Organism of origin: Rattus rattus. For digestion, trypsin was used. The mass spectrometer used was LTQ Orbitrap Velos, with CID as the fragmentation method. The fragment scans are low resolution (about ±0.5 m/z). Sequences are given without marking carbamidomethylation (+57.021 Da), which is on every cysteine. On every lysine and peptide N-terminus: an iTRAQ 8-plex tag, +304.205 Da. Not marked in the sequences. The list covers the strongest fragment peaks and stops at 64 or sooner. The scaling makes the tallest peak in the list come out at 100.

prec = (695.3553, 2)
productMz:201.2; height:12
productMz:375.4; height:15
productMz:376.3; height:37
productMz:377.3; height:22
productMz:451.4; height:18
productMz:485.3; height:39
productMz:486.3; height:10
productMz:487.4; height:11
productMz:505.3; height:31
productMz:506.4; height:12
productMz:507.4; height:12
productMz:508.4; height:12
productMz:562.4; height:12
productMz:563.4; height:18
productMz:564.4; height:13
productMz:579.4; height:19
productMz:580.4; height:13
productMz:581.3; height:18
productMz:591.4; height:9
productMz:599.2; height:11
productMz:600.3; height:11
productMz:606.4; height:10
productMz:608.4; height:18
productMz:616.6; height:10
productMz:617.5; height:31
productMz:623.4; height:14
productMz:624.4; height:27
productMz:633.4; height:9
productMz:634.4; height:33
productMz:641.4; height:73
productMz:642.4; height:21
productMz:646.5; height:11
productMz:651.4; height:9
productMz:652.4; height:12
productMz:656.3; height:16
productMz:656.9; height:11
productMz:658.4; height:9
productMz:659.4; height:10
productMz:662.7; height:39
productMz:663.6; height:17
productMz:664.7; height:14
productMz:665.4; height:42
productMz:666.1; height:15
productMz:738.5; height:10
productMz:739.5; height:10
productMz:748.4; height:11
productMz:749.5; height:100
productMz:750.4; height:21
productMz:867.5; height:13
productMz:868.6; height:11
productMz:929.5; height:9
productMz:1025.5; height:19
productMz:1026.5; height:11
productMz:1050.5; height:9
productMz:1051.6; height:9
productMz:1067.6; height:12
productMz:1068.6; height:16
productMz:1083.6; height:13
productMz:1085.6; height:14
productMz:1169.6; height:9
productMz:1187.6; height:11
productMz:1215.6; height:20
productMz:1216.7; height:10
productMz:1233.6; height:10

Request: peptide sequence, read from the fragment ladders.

Precursor at m/z 695.3553 and 2+, hence neutral mass 1388.696 Da.

Beginning at a proton (1.007), read the b ions from the N-terminus:
b1 376.3: +375.3 = A with the terminal +304.21
b2 505.3: +129.0 = E
b3 634.4: +129.1 = E
b4 749.5: +115.1 = D
b6 1068.6: +319.1 = a gap (could be R + Y, in either order)
b7 1215.6: +147.0 = F
Spacing between the final b ion and MH+ minus water: 156.1 = R

So far the sequence reads AEED<319.1>FR, with masses in place of the unread parts.

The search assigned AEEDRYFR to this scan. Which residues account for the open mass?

Gap 319.1 -> RY (319.164)
Whole peptide: calculated 1388.699 Da, measured 1388.696.

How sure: 99%
Annotation:
376.3 → b1
485.3 → y3
486.3 → y3 13C
487.4 → b2-H2O
505.3 → b2
506.4 → b2 13C
606.4 → a3
624.4 → y4-NH3
634.4 → b3
641.4 → y4
642.4 → y4 13C
749.5 → b4
750.4 → b4 13C
1050.5 → b6-H2O
1051.6 → b6-NH3
1068.6 → b6
1215.6 → b7
1216.7 → b7 13C